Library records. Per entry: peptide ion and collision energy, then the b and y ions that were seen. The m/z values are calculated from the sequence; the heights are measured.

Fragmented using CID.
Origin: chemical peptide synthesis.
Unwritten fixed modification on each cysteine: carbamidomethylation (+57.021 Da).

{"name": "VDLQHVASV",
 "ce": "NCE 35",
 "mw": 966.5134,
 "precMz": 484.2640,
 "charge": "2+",
 "x": [205.118,215.103,276.155,328.187,346.690,375.224,377.216,382.208,425.725,434.730,456.245,512.283,593.304,640.341,692.373,753.425,763.410,850.442,868.452],
 "i": [55,16,7,6,1,8,17,6,43,2,9,15,10,13,26,38,100,34,13],
 "ann": ["y2","b2","y3","b3","b6^2","y4","y7^2","b7^2","b8^2","y8^2","b4","y5","b5","y6","b6","y7","b7","b8","y8"]}

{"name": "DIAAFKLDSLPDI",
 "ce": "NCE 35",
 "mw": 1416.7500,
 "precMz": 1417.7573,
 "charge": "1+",
 "x": [518.261,646.356,659.325,759.440,874.467,900.504,961.499,1047.572,1074.583,1118.609,1171.636,1189.646,1286.663,1302.730],
 "i": [6,10,1,17,29,4,6,5,100,2,3,4,29,14],
 "ann": ["b5","b6","y6","b7","b8","y8","b9","y9","b10","y10","b11","y11","b12","y12"]}

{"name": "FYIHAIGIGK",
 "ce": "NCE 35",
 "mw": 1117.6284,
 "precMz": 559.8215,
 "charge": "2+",
 "x": [204.134,244.166,311.139,316.663,317.218,348.214,373.205,374.240,404.756,424.223,458.258,486.287,486.769,487.324,632.319,695.420,745.403,802.425,808.504,915.509,971.567,972.530],
 "i": [14,1,48,1,4,24,1,24,56,6,2,21,21,21,15,100,15,7,66,20,3,6],
 "ann": ["y2","y5^2","b2","b5^2","y3","y7^2","b6^2","y4","y8^2","b3","b8^2","y9^2","b9^2","y5","b5","y7","b6","b7","y8","b8","y9","b9"]}

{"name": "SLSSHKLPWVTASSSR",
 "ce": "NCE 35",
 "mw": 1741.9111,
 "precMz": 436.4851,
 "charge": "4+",
 "x": [175.095,175.119,201.123,214.119,218.611,254.130,262.151,284.164,288.155,304.654,346.191,349.183,354.188,375.187,377.216,379.213,411.231,412.896,425.743,436.575,465.586,485.928,494.596,495.754,507.252,512.246,514.939,518.782,523.607,552.296,552.634,568.317,608.300,616.343,618.840,640.341,654.359,697.875,707.368,728.389,741.391,753.425,784.907,850.478,1036.557],
 "i": [13,13,23,1,13,15,13,3,4,22,4,34,5,3,10,40,4,86,13,1,33,2,6,6,35,5,17,25,14,100,22,93,14,1,48,4,50,2,2,1,2,4,1,1,1],
 "ann": ["y3^2","y1","b2","b6^3","y4^2","y5^2","y2","b8^3","b3","y6^2","b9^3","y3","y7^2","b4","b7^2","b10^3","y11^3","b11^3","b8^2","b12^3","b13^3","y13^3","b14^3","y9^2","y5","b5","y14^3","b9^2","b15^3","y10^2","y15^3","b10^2","y6","y11^2","b11^2","b6","b12^2","b13^2","y7","y13^2","b14^2","b7","b15^2","b8","b9"]}

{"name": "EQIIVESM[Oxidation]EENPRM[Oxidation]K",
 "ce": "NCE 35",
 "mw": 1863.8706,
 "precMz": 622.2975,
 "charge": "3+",
 "x": [258.108,274.155,294.148,331.176,371.193,395.697,450.249,460.219,484.277,533.736,547.302,577.252,583.345,641.774,661.345,691.308,712.388,747.850,786.372,790.388,799.420,804.392,859.890,868.421,919.430,946.455,1066.466,1075.498,1153.498,1204.540],
 "i": [1,1,1,1,1,1,1,1,1,2,1,12,1,46,1,100,1,48,1,1,1,22,1,1,1,1,1,1,1,1],
 "ann": ["b2","y4^2","y2","y5^2","b3","y6^2","y3","y7^2","b4","y8^2","y4","y9^2","b5","y10^2","y5","y11^2","b6","y12^2","b13^2","y6","b7","y13^2","b14^2","y14^2","y7","b8","y8","b9","y9","b10"]}

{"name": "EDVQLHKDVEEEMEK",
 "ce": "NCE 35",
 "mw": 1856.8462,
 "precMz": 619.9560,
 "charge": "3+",
 "x": [245.077,268.623,276.155,333.144,344.145,397.665,407.196,425.725,447.200,472.204,483.238,504.713,532.772,536.238,568.761,585.288,597.293,637.290,661.815,665.281,693.832,722.347,726.336,757.861,791.856,794.324,807.396,850.442,856.378,893.392,965.469,1008.419,1064.537,1136.514,1193.580,1451.665],
 "i": [16,1,11,1,1,2,23,13,4,9,10,3,23,25,83,13,15,96,6,43,100,10,6,43,10,71,57,2,23,29,1,24,2,1,1,1],
 "ann": ["b2","y4^2","y2","y5^2","b3","y6^2","y3","b7^2","y7^2","b4","b8^2","y8^2","b9^2","y4","y9^2","b5","b10^2","y10^2","b11^2","y5","y11^2","b6","b12^2","y12^2","b13^2","y6","y13^2","b7","b14^2","y7","b8","y8","b9","y9","b10","b12"]}